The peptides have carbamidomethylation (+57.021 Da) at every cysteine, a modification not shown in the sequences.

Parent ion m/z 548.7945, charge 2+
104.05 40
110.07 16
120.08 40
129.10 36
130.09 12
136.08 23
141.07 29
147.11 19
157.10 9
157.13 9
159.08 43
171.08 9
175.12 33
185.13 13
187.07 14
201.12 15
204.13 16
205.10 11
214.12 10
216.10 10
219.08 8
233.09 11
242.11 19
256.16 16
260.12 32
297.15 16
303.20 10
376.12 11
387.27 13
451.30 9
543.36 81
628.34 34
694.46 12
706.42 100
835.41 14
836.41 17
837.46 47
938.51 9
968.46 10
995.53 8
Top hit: TGTMYGVIVR
Estimated confidence: firm
Could also be: -
Precursor mass error: -0.2 ppm; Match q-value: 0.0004; Neutral mass: 1095.574 Da
Explained peaks:
mz,ion
104.05,imm M
129.10,internal-GV-CO
136.08,imm Y
141.07,b(2)-H2O
157.10,internal-GV
159.08,b(2)
175.12,y(1)
205.10,internal-TM-CO
233.09,internal-TM
242.11,b(3)-H2O
260.12,b(3)
387.27,y(3)
543.36,y(5)
706.42,y(6)
837.46,y(7)
938.51,y(8)
995.53,y(9)

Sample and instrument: Organisms in this study: Mus musculus and Rattus norvegicus. Conditions of this sample: material: brain membrane fraction; treatment: none (input membranes); method: Q Exactive HF-X, HCD top25. Peptides were produced with trypsin as the protease. Method used for fragmentation: HCD.